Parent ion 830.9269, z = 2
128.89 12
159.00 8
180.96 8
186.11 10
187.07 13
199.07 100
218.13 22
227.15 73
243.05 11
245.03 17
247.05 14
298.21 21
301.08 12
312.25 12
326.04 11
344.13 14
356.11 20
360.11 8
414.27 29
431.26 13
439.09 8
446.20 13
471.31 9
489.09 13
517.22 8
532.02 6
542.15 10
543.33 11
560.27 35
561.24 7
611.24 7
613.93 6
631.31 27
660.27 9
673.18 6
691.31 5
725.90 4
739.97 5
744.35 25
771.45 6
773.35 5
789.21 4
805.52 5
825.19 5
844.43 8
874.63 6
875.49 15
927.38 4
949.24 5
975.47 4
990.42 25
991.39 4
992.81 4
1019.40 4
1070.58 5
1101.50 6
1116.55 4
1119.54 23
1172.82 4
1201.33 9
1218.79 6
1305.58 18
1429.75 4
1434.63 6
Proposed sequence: LLESVEDMLANDIAK - 99%
PTMs: none | Chemical formula: C71H121N17O26S | Calculated mass: 1659.8389 Da | Mass error: +0.2 ppm | Cleavages seen: 10 of 14 | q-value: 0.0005 | Order not shown by the fragments: S4-V5, D12-I13, A14-K15
Identified fragments: a_2 at 199.07 | b_2 at 227.15 | y_5 at 560.27 | y_6 at 631.31 | y_9 at 990.42 | y_7 at 744.35 | y_10 at 1119.54 | y_2 at 218.13 | b_3 at 356.11 | y_12 at 1305.58 | y_8 at 875.49 | y_4 at 446.20 | y_5-NH3 at 543.33 | b_5 at 542.15 | y_5 13C at 561.24 | y_13 at 1434.63 | y_9 13C at 991.39

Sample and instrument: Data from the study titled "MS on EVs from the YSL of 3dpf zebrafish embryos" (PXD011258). In terms of species, the sample is from Danio rerio. Enzyme: trypsin. Note that the data were acquired on LTQ Orbitrap with HCD fragmentation. Fragment tolerance: 0.5 m/z.